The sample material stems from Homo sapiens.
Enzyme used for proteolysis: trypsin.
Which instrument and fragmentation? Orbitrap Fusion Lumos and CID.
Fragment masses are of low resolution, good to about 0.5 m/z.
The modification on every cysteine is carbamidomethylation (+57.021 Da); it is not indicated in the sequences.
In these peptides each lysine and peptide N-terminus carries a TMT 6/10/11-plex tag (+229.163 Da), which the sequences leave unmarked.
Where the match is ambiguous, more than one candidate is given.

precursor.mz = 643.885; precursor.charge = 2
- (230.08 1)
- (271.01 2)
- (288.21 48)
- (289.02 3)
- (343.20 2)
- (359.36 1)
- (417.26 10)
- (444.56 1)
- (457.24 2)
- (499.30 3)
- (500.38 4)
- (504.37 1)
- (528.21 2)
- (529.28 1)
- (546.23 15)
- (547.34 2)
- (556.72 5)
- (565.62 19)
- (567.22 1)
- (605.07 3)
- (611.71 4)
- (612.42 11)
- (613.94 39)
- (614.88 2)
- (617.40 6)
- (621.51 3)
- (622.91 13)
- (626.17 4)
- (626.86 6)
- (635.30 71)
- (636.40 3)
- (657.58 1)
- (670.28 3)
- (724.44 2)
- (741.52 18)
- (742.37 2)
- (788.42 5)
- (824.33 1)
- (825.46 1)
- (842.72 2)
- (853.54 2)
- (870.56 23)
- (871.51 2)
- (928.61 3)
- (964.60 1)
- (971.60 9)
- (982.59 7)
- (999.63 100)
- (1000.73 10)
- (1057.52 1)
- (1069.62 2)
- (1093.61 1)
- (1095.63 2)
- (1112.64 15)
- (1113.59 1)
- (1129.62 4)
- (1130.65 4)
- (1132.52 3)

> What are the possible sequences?
- LRIEEEIR [very high, 99%]

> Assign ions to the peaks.
y2 (288.21); y3 (417.26); y4 (546.23); y6 (788.42); b2 (499.30); b3 (612.42); b4 (741.52); b5 (870.56); b6 (999.63); b6^2+ (500.38); b7 (1112.64); b5-17 (853.54); b6-17 (982.59); b7-17 (1095.63); a6 (971.60); prec-18^2+ (635.30); y4 iso1 (547.34); b4 iso1 (742.37); b5 iso1 (871.51); b6 iso1 (1000.73); b7 iso1 (1113.59)

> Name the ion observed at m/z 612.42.
The signal at m/z 612.42 is annotated b3: the first 3 residues (LRI), charge 1+.

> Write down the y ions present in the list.
y2, y3, y4 and y6.

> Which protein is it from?
Plectin (PLEC, Q15149), residues 1585 to 1592.